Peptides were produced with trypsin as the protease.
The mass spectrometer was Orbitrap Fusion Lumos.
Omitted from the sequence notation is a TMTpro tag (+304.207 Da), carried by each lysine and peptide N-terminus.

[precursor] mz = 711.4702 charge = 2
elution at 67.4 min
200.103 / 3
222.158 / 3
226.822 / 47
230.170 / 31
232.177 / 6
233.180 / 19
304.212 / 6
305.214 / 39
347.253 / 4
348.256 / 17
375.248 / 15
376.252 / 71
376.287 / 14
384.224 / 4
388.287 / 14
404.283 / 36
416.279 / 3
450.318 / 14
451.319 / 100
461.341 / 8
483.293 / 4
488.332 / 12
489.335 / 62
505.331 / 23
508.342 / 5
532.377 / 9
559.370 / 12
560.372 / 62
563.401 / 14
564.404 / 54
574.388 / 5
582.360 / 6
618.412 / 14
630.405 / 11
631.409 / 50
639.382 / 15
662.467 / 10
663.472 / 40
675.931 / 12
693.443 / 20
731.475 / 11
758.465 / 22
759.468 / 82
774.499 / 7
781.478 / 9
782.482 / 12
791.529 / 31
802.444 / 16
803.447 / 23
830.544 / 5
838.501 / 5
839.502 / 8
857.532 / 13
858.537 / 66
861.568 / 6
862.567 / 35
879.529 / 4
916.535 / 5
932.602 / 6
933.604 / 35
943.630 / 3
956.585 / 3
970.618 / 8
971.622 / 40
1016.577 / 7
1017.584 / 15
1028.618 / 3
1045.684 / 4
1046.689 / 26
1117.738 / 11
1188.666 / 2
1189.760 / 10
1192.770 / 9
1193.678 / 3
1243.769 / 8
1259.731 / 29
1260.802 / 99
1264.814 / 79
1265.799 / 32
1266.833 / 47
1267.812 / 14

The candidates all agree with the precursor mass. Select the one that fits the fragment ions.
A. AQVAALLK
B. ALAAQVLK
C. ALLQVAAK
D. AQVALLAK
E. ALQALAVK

B, which is ALAAQVLK. Series b and y, matched ions: 6 for A, 14 for B, 6 for C, 4 for D and 6 for E.

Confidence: very high
Assignments: 451.319 is y1+; 564.404 is y2+; 663.472 is y3+; 791.529 is y4+; 862.567 is y5+; 933.604 is y6+; 1046.689 is y7+; 376.252 is b1+; 489.335 is b2+; 560.372 is b3+; 631.409 is b4+; 759.468 is b5+; 858.537 is b6+; 971.622 is b7+; 774.499 is y4-NH3+; 348.256 is a1+; 461.341 is a2+; 532.377 is a3+; 731.475 is a5+; 830.544 is a6+; 943.630 is a7+; 200.103 is int. AQ; 384.224 is int. LAAQ; 305.214 is cleaved tag
Apparently also in the isolation window: VTIYGMK/2 at m/z 710.43, with 505.331 is b2+; 582.360 is y2+; 618.412 is b3+; 639.382 is y3+; 781.478 is b4+; 802.444 is y4+; 838.501 is b5+; 1016.577 is y6+